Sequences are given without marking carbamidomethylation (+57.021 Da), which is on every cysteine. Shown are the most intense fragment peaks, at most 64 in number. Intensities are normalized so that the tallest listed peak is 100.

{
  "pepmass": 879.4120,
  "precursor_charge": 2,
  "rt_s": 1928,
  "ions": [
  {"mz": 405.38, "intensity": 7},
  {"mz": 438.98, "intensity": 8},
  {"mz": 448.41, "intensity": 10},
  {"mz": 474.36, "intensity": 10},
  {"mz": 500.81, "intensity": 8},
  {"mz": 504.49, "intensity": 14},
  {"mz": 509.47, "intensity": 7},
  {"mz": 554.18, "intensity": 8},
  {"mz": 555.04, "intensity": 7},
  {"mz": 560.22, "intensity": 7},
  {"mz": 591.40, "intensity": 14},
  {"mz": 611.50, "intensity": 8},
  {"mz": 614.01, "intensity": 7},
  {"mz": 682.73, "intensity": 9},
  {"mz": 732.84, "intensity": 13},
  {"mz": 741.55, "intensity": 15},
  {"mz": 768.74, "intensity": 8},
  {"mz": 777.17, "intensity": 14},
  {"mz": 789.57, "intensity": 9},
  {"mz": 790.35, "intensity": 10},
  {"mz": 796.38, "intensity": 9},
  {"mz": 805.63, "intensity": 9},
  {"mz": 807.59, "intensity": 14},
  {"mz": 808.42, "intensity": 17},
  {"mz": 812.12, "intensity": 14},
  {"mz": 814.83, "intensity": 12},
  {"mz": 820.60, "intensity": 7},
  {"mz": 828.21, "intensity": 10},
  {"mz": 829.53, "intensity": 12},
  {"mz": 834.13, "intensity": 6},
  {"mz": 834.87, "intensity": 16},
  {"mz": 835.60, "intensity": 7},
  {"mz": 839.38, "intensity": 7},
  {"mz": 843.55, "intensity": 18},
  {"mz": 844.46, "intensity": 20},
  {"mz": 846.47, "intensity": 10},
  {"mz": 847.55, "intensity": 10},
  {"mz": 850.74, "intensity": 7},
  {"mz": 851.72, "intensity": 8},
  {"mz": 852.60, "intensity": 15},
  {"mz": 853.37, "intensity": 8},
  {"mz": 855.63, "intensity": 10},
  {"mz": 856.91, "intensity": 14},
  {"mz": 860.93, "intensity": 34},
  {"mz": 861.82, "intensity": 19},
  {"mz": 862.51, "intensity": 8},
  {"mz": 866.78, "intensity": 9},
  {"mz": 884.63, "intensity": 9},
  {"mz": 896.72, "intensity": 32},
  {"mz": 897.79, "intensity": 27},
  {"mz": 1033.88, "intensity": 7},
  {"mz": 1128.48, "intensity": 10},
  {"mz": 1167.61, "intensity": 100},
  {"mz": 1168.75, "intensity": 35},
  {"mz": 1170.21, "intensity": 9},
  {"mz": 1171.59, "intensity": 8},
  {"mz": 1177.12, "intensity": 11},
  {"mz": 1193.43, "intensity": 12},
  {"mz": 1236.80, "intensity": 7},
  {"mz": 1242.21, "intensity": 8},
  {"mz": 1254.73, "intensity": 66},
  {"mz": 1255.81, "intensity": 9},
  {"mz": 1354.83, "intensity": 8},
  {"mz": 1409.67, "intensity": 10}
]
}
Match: LYQVSPADSGEYVCR[+14.0157] [75%] or LYQVSPADSGE[+14.0157]YVCR [5%] or LYQVSPAD[+14.0157]SGEYVCR [5%]
Neutral mass: 1756.809 Da
Marked peaks, taking the likeliest candidate: 448.41 [y3]; 611.50 [y4]; 884.63 [y7]; 1167.61 [y10]; 1254.73 [y11]; 405.38 [b3]; 504.49 [b4]; 591.40 [b5]; 1409.67 [b13]; 1236.80 [y11-H2O]; 741.55 [b7-H2O or y13^2]; 1168.75 [y10 M+1]; 1255.81 [y11 M+1]

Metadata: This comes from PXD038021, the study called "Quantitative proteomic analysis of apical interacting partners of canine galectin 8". Sampled organism(s): Canis lupus familiaris. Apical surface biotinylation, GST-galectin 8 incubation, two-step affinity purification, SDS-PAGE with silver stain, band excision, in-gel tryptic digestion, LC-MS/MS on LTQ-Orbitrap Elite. Sample conditions: treatment: GST-galectin 8 pull-down; extract: apical biotinylation and two-step affinity purification. Enzyme used for proteolysis: trypsin. Instrument: LTQ Orbitrap Elite (fragmentation by CID). Fragment tolerance: 0.5 m/z.